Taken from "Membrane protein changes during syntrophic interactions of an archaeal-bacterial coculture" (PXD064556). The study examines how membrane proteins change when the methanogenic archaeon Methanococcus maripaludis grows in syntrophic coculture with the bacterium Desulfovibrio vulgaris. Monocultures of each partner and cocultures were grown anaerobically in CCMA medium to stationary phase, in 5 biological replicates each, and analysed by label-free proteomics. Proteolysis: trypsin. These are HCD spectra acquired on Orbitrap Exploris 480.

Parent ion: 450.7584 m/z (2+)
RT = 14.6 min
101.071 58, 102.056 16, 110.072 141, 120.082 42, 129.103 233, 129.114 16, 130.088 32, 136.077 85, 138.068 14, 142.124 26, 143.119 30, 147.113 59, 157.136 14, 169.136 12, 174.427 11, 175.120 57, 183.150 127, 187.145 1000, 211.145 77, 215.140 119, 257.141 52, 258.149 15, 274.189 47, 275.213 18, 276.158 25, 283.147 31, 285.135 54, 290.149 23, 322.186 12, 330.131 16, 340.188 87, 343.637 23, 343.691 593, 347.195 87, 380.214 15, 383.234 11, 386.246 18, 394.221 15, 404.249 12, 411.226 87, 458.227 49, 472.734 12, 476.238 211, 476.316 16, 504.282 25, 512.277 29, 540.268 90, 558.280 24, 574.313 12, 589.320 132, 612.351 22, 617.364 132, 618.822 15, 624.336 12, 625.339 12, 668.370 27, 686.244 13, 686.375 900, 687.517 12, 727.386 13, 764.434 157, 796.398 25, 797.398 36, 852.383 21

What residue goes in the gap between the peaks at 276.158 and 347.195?
Gap of 71.037 observed, consistent with residue mass 71.037 for alanine (A).

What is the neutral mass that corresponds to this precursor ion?
Take the m/z, subtract 1.00728, multiply what remains by 2, and you get 899.502 Da.

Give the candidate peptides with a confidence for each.
TIPIEAEK
ID confidence: very high, 99%

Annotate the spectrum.
* 147.113 = y1
* 276.158 = y2
* 347.195 = y3
* 476.238 = y4
* 589.320 = y5
* 686.375 = y6
* 343.691 = y6++
* 215.140 = b2
* 129.103 = y1-H2O
* 130.088 = y1-NH3
* 258.149 = y2-H2O
* 458.227 = y4-H2O
* 668.370 = y6-H2O
* 187.145 = a2
* 183.150 = IP-CO internal
* 211.145 = IP internal
* 330.131 = EAE internal
* 340.188 = PIE internal
* 411.226 = PIEA internal
* 540.268 = PIEAE internal
* 102.056 = imm(E)
Probable co-eluting peptide: HFLTEVR, charge 2, m/z 451.25; its peaks: y1 175.120, y2 274.189, b2 285.135, y4 504.282, y5 617.364, b6 727.386, y6 764.434